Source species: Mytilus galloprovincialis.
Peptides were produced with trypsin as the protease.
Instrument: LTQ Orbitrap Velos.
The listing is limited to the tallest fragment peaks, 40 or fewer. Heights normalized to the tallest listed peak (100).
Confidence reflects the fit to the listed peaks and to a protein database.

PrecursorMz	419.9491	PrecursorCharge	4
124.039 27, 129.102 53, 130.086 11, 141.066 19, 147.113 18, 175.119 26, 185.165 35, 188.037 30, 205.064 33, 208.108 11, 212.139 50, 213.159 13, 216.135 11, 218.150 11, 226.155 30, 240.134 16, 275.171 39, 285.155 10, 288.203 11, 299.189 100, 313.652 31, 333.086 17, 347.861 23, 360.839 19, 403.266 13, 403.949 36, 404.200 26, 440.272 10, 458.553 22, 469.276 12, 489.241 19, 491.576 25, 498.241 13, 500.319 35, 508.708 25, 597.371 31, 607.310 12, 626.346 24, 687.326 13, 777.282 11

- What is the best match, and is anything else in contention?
  1) GM[Oxidation]VC[Carbamidomethyl]GDSKNDPPKGAK (confident, 99%)

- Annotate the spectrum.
  y(6)^2+ (299.189), y(1)-H2O (129.102), y(3) (275.171), p-CH4SO^4+ (403.949), y(5) (500.319), b(2) (205.064), y(6) (597.371), p-CH4SO^4+ 13C (404.200), y(14)^3+ (491.576), y(10)^3+ (347.861), y(13)^3+ (458.553), b(2)-CH4SO (141.066), y(1) (147.113), internal C[Carbamidomethyl]GD (333.086), b(3)-CH4SO (240.134), y(4) (403.266), y(13)^2+ (687.326), y(12)^2+ (607.310), y(2) (218.150), y(1)-NH3 (130.086)

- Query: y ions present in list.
  y1, y2, y3, y4, y5, y6, y10, y12, y13 and y14.